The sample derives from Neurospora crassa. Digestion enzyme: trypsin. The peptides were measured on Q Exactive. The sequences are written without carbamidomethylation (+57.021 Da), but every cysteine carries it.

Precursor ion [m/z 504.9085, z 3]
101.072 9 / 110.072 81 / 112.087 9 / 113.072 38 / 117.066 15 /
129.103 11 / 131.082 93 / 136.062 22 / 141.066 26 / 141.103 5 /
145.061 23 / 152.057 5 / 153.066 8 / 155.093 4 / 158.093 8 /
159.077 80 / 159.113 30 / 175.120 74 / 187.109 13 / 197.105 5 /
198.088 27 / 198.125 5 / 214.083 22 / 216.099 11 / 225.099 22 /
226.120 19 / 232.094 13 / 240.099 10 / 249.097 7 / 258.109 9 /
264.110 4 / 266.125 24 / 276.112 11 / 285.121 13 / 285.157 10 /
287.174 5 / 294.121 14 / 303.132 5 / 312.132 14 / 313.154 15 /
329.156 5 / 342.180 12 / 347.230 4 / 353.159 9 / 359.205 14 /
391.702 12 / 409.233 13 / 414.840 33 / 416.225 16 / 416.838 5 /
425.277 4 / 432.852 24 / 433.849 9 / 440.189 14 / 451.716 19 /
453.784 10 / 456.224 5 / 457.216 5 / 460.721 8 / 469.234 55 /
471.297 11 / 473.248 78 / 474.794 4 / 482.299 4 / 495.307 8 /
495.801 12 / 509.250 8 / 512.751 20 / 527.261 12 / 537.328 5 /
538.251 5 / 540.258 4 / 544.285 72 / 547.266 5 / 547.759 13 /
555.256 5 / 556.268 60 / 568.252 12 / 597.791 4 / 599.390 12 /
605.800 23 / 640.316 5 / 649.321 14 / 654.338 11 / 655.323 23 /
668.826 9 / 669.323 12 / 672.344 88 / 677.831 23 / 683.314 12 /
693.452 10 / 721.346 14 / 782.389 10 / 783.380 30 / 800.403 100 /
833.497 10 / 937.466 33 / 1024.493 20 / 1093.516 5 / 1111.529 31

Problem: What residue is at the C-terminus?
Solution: Arginine [R].

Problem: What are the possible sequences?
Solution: ASGSVSSHQQAGGPSR (prob. 99%)

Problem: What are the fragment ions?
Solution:
101.07 Q immonium
110.07 H immonium
112.09 R-NH3 immonium
117.07 SG-CO internal
131.08 a2
141.07 b2-H2O
145.06 SG internal
158.09 y1-NH3
159.08 b2
159.11 SV-CO internal
175.12 y1
187.11 SV internal
197.11 SH-CO internal
198.09 b3-H2O
214.08 SGS-H2O internal
216.10 b3
225.10 SH internal
232.09 SGS internal
266.13 HQ internal
285.12 b4-H2O
294.12 SSH-H2O internal
303.13 b4
312.13 SSH internal
342.18 y3-NH3
353.16 SHQ internal
359.21 y3
391.70 y8-H2O²⁺
416.23 y4
440.19 SSHQ internal
456.22 y5-NH3
460.72 y9-NH3²⁺
469.23 y9²⁺
473.25 y5
512.75 y10²⁺
527.26 y6-NH3
544.29 y6
547.27 y11-H2O²⁺
547.76 y11-NH3²⁺
556.27 y11²⁺
605.80 y12²⁺
640.32 y13-H2O²⁺
649.32 y13²⁺
654.34 y7-H2O
655.32 y7-NH3
668.83 y14-H2O²⁺
669.32 y14-NH3²⁺
672.34 y7
677.83 y14²⁺
721.35 y15²⁺
782.39 y8-H2O
783.38 y8-NH3
800.40 y8
937.47 y9
1024.49 y10
1093.52 y11-H2O
1111.53 y11

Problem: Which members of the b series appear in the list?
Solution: b2, b3 and b4.

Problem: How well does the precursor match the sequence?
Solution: The m/z should be 504.9098 in theory, so the error is -2.6 ppm.